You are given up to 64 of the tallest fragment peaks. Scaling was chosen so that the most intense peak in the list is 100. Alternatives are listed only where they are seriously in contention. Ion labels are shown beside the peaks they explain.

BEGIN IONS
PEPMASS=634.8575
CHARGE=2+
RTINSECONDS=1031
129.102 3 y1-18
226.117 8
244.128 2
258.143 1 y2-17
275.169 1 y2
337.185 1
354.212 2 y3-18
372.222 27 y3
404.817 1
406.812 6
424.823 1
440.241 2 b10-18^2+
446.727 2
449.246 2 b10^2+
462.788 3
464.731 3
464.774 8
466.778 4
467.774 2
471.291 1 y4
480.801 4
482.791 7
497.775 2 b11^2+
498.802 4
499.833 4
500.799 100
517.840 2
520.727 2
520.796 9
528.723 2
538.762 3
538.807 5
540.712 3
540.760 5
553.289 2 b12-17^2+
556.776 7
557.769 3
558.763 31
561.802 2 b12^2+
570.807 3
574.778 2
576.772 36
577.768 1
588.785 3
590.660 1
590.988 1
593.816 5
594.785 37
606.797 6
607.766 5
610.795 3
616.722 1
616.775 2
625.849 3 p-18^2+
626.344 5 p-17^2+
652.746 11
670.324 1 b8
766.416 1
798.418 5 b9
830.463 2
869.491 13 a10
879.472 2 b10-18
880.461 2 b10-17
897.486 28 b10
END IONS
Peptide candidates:
- RSAPGGGSKVPQK (prob. 90%)
Elemental formula: C53H93N19O17
Mass error: +0.6 ppm
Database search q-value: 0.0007
Protein: Nucleophosmin (NPM1, P06748)
Measured neutral mass: 1267.700 Da
Order not fixed by the main ion series: R1-S8

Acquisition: The sample derives from Homo sapiens. Recorded for this sample: material: tumor tissue; clinical group: clear cell renal cell carcinoma; extract: HLA class II peptides (Tü39 and L243 immunoprecipitation). Data were acquired on peptides that had not been treated with a protease. Acquisition: HCD on LTQ Orbitrap.